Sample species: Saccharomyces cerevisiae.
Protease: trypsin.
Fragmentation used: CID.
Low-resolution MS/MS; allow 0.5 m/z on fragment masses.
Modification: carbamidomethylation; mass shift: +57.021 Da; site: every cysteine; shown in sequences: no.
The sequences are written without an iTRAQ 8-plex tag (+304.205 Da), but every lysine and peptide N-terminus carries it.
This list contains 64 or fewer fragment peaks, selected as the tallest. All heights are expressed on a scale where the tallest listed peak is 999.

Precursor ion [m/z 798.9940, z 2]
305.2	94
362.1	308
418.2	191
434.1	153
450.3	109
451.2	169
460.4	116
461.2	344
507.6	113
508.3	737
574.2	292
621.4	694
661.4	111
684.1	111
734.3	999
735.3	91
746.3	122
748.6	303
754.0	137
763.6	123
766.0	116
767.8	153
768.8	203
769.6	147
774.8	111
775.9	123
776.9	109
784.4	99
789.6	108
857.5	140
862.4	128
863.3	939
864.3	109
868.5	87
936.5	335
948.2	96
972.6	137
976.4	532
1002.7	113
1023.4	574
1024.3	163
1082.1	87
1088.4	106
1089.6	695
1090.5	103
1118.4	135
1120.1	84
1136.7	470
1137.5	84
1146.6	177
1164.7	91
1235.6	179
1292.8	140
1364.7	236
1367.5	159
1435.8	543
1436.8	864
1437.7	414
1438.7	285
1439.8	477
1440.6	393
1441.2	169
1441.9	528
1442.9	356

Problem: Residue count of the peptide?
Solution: Peptide length = 10 residues.

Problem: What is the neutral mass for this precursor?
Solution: The calculation (m/z − 1.00728) × 2 returns 1595.973 Da.

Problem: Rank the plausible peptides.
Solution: GVISSDILGK
Confidence: 99%

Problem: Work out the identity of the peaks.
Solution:
362.1	b1
451.2	y1
461.2	b2
508.3	y2
574.2	b3
621.4	y3
661.4	b4
734.3	y4
735.3	y4 iso1
748.6	b5
863.3	b6
864.3	b6 iso1
936.5	y6
976.4	b7
1023.4	y7
1024.3	y7 iso1
1089.6	b8
1090.5	b8 iso1
1136.7	y8
1137.5	y8 iso1
1146.6	b9
1235.6	y9